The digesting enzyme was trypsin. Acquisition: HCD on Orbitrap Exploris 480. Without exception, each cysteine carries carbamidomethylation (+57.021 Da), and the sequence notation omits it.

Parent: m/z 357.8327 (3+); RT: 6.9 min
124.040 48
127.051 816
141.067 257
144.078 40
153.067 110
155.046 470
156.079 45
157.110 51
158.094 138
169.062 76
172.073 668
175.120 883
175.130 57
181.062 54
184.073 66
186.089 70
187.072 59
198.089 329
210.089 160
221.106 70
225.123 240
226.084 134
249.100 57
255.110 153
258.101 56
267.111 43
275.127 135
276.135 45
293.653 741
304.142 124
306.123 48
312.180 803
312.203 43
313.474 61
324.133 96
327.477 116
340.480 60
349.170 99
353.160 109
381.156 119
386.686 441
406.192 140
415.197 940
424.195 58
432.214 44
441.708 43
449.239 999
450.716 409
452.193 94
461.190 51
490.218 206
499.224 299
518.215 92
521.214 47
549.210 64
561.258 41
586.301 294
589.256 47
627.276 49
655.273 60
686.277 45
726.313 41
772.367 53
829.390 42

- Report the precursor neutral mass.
  A neutral mass of 1070.476 Da follows from (m/z − 1.00728) × 3.

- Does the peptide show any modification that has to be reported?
  No, there is none to report.

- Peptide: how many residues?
  Peptide length = 10 residues.

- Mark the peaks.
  {"y1": 175.120, "y2": 312.180, "y3": 449.239, "y3^2": 225.123, "y4": 586.301, "y4^2": 293.653, "y6": 772.367, "y6^2": 386.686, "y7": 829.390, "y7^2": 415.197, "y8^2": 450.716, "b2": 172.073, "y1-18": 157.110, "y1-17": 158.094, "y3-17": 432.214, "y5-18^2": 349.170, "y7-18^2": 406.192, "y8-18^2": 441.708, "y9-17^2": 499.224, "b2-17": 155.046, "b3-17": 226.084, "a2": 144.078, "int(GE-18)": 169.062, "int(NA)": 186.089, "int(GE)": 187.072, "int(EH-18)": 249.100, "int(EH)": 267.111, "int(HH)": 275.127, "int(GEH-18)": 306.123, "int(GEH)": 324.133, "int(GGEH)": 381.156, "int(GEHH)": 461.190}

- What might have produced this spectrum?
  1. GNAGGEHHHR, high

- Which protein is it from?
  Large ribosomal subunit protein uL15 (LOC113508582, A0A7E5X521), residues 33 to 42.

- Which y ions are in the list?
  y1, y2, y3, y4, y6, y7 and y8.

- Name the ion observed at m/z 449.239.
  Identity of m/z 449.239: y3 - the last 3 residues (HHR), charge 1+.